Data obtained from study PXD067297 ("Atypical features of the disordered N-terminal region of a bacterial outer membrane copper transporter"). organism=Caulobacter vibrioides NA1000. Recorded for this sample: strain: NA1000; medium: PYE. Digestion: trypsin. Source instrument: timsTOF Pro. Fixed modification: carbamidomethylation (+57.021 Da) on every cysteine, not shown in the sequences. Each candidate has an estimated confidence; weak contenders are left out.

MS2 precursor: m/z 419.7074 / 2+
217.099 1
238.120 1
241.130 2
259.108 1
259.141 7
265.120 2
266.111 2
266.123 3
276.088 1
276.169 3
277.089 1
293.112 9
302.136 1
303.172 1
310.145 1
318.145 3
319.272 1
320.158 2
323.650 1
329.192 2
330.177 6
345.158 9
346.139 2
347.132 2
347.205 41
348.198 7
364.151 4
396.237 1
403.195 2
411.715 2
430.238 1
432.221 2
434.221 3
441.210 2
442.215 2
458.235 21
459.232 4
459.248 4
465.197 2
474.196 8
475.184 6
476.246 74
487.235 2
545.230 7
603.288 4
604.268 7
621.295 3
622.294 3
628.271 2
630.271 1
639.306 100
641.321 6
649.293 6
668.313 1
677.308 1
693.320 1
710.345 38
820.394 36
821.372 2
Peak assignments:
  276.169 y2 +TR
  347.205 y3 +A
  476.246 y4 +E
  639.306 y5 +Y
  320.158 y5(2+)
  710.345 y6 +A
  259.141 y2-NH3
  329.192 y3-H2O
  330.177 y3-NH3
  458.235 y4-H2O
  621.295 y5-H2O
  693.320 y6-NH3
  345.158 b3-H2O
  346.139 b3-NH3
  474.196 b4-H2O
  475.184 b4-NH3
  545.230 b5-H2O
  265.120 int YE-CO
  293.112 int YE
  302.136 int EAT
  364.151 int AYE
  465.197 int YEAT
Best match: QAYEATR
How sure: confident, 99%
Not ruled out: none close
Modifications: none
Calculated mass: 837.3981 Da
Mass error: +2.6 ppm
Bond coverage: 5 of 6
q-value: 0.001
Protein: Holdfast attachment protein (hfaE, A0A0H3C9U6)
Position in protein: 148-154
Taxon: Caulobacter vibrioides
Order not shown by the fragments: T6-R7